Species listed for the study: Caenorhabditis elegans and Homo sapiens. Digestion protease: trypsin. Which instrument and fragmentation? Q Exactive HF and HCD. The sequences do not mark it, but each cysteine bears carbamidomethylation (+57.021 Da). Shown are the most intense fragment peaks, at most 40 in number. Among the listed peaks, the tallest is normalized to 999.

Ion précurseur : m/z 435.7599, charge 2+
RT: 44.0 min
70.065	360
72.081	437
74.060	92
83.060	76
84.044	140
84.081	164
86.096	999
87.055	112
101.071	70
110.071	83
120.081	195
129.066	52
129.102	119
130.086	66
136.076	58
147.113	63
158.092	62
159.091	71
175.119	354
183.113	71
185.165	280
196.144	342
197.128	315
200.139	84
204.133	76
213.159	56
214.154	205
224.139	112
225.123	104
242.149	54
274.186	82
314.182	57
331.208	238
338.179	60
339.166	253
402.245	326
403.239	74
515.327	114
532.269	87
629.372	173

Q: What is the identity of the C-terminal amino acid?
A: Arginine, i.e. R.

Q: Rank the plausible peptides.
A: QLNLAGVR (99%)

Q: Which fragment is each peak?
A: 72.081 -> imm(V) | 84.044 -> imm(Q-NH3) | 86.096 -> imm(L/I) | 87.055 -> imm(N) | 101.071 -> a1 | 129.066 -> internal AG | 158.092 -> y1-NH3 | 175.119 -> y1 | 214.154 -> a2 | 224.139 -> b2-H2O | 225.123 -> b2-NH3 | 242.149 -> b2 | 274.186 -> y2 | 314.182 -> y3-NH3 | 331.208 -> y3 | 338.179 -> b3-H2O | 339.166 -> b3-NH3 | 402.245 -> y4 | 515.327 -> y5 | 629.372 -> y6

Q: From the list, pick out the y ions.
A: y1, y2, y3, y4, y5 and y6.

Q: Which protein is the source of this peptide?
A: NLR family member X1 (NLRX1, Q86UT6, Homo sapiens), residues 700 to 707.

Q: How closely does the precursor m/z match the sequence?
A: The error is -3.5 ppm, given a calculated m/z of 435.7614.

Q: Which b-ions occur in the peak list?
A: b2.